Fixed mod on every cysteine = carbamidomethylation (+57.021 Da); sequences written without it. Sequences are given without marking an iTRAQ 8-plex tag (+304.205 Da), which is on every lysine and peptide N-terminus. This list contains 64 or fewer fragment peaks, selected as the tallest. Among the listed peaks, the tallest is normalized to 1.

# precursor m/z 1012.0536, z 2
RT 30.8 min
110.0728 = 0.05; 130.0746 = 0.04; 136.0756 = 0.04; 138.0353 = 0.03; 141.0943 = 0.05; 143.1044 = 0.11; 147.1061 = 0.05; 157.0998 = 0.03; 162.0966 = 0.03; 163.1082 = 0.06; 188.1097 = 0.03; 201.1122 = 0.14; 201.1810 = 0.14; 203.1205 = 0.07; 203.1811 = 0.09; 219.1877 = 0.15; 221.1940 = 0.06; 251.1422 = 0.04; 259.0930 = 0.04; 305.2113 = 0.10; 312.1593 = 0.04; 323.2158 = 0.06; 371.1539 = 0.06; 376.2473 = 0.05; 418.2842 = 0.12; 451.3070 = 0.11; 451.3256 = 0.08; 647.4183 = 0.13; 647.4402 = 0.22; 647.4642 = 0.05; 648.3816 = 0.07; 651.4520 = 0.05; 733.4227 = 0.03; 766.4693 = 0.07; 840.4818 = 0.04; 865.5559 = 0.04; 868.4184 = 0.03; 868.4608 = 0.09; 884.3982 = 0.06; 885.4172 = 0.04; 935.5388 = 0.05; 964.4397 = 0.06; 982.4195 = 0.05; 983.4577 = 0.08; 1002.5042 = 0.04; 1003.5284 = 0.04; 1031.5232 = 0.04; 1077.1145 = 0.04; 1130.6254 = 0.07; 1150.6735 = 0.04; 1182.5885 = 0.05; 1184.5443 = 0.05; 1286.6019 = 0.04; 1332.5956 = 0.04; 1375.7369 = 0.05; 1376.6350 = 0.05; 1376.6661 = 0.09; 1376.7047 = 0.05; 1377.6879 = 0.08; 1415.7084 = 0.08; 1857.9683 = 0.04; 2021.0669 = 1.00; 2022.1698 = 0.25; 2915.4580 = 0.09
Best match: LTEGYYVMDPVK - 90%
Chemical formula: C79[13C]14H147N19[15N]2O26S
Share of listed intensity explained: 17%
Species: Arachis hypogaea
Stretches of unproven order: L1-E3, G4-Y5, M8-D9, P10-V11
Peak assignments:
451.3256 → y1
647.4402 → y3
1375.7369 → y9
648.3816 → b3
868.4608 → b5
1031.5232 → b6
1130.6254 → b7
1376.6661 → b9
840.4818 → a5
1003.5284 → parent-NH3^2
136.0756 → imm(Y)
305.2113 → tag ion

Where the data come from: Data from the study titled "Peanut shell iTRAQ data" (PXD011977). The biological source of the sample is Arachis hypogaea. Conditions of this sample: run type: fraction series; material: shell; extract: high-pH reversed-phase peptide fraction; itraq channels: mixed treatment conditions. The proteins underwent trypsin digestion. Instrument | TripleTOF 5600.